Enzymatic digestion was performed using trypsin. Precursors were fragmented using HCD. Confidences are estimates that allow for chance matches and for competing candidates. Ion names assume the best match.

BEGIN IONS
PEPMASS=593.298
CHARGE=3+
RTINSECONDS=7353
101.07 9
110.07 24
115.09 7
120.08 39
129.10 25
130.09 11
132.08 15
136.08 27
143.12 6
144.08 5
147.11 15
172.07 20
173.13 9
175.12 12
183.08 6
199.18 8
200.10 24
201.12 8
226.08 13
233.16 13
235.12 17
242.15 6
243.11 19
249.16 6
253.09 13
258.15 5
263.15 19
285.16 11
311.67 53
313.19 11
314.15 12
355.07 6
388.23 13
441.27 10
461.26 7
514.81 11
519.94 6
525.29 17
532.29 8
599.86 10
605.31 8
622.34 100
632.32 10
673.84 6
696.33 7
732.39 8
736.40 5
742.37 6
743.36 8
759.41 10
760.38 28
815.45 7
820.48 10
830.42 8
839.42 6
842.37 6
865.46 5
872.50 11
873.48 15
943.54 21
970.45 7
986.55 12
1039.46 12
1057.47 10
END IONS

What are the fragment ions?
m/z 175.12: y1+
m/z 388.23: y3+
m/z 525.29: y4+
m/z 263.15: y4++
m/z 622.34: y5+
m/z 311.67: y5++
m/z 865.46: y8+
m/z 673.84: y13++
m/z 172.07: b1+
m/z 285.16: b2+
m/z 842.37: b7+
m/z 970.45: b9+
m/z 1057.47: b10+
m/z 1039.46: b10-H2O+
m/z 144.08: a1+
m/z 235.12: int. PH
m/z 101.07: imm Q
m/z 110.07: imm H
m/z 120.08: imm F

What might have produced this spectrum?
[+43.0058]-QLFHGTDAGSVPHVNR (99%)

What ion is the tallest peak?
The ion y5+ gives the peak at m/z 622.34; it corresponds to the last 5 residues (PHVNR), charge 1+.